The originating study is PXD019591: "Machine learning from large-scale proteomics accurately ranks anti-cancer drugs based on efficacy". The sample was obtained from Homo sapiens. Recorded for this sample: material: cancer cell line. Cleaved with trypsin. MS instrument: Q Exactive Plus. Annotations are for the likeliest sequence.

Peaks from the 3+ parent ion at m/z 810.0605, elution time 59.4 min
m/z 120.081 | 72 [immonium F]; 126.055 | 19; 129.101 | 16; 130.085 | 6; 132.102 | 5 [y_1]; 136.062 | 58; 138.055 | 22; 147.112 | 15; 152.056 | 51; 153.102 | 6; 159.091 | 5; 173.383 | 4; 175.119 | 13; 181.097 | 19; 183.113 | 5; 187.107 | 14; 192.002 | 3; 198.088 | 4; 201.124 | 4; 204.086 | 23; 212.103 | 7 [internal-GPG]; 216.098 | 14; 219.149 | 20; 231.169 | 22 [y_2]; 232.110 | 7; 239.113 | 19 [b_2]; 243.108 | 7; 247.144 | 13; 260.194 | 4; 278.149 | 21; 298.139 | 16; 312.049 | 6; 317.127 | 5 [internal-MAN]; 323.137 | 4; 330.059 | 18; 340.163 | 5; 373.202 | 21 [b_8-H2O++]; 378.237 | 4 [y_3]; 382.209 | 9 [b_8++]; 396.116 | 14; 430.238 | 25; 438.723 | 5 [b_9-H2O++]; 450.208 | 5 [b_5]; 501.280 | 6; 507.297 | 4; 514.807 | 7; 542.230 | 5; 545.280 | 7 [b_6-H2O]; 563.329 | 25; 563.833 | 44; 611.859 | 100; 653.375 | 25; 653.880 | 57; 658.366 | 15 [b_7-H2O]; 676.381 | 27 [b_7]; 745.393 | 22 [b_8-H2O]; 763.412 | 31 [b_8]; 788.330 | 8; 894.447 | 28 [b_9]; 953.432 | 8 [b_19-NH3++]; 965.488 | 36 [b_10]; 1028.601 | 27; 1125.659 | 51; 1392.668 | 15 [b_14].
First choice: HTGPGLLSMANQGQNTNNSQFVI (confidence 90%)
Mods: none | Elemental formula: C102H162N32O35S | Monoisotopic mass: 2427.1601 Da | Precursor mass error: -0.2 ppm | Bonds covered: 10 of 22 | Protein: E3 SUMO-protein ligase RanBP2 (RANBP2, P49792) | Protein positions: 3152-3174 | Species: Homo sapiens | Observed mass: 2427.160 Da | Specificity: one end was not made by the enzyme